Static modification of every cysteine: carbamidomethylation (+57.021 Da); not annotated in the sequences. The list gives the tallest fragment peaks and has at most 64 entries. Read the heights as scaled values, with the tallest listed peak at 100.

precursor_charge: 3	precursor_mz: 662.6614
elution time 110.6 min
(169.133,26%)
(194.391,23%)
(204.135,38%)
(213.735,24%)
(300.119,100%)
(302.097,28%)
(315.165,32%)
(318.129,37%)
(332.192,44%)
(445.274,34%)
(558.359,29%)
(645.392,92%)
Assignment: STEIFYDADADLSLIQGK - 0.90
Mods: none
Source protein: Ketol-acid reductoisomerase (ilvC, A0ACD4B1R5)
Position in protein: 2-19
Measured neutral mass: 1984.962 Da
Order taken from the database: S1-E3, I4-L12, G17-K18
Annotation: 204.135 = y2 | 300.119 = b3-H2O | 302.097 = int. DAD | 315.165 = y3-NH3 | 318.129 = b3 | 332.192 = y3 | 445.274 = y4 | 558.359 = y5 | 645.392 = y6

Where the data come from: Sample origin: Microbacterium sp. Sample details: strain: Viu2A. Proteins were cut into peptides with trypsin. Instrument of acquisition: Q Exactive HF.